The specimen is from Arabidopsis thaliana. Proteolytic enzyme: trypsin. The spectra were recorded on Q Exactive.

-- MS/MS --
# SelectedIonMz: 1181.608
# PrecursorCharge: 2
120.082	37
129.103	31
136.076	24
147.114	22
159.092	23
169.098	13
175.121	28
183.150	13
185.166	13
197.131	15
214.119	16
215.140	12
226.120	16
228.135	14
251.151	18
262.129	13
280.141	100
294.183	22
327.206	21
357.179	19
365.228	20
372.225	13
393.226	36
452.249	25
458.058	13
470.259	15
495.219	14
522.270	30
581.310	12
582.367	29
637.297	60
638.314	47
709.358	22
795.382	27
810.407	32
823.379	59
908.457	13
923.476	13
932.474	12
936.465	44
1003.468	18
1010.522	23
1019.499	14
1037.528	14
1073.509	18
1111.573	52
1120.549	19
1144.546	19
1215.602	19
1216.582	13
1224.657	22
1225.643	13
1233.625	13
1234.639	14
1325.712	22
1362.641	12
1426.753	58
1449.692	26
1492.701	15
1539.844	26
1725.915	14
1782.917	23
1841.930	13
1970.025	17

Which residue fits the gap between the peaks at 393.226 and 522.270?
Gap 129.044: glutamate (E), residue mass 129.043.

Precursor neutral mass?
It is 2361.201 Da, since (m/z − 1.00728) × 2 gives that value.

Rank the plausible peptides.
AAHLEDWITTITSLTAGESAFK
Assignment confidence: confident

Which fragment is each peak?
147.11 y1, 294.18 y2, 452.25 y4, 638.31 y6, 709.36 y7, 810.41 y8, 923.48 y9, 1010.52 y10, 1111.57 y11, 1224.66 y12, 1325.71 y13, 1426.75 y14, 1539.84 y15, 1725.92 y16, 280.14 b3, 393.23 b4, 522.27 b5, 637.30 b6, 823.38 b7, 936.47 b8, 129.10 y1-H2O, 262.13 b3-H2O, 1019.50 b9-H2O, 1120.55 b10-H2O, 1233.63 b11-H2O, 795.38 a7, 197.13 int IT-H2O, 215.14 int IT, 251.15 int HL, 120.08 F immonium, 159.09 W immonium, 1234.64 b11-H2O isotope

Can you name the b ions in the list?
b3, b4, b5, b6, b7 and b8.

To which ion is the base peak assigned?
The ion at m/z 280.141 is b3, corresponding to the first 3 residues (AAH), charge 1+.

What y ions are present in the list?
y1, y2, y4, y6, y7, y8, y9, y10, y11, y12, y13, y14, y15 and y16.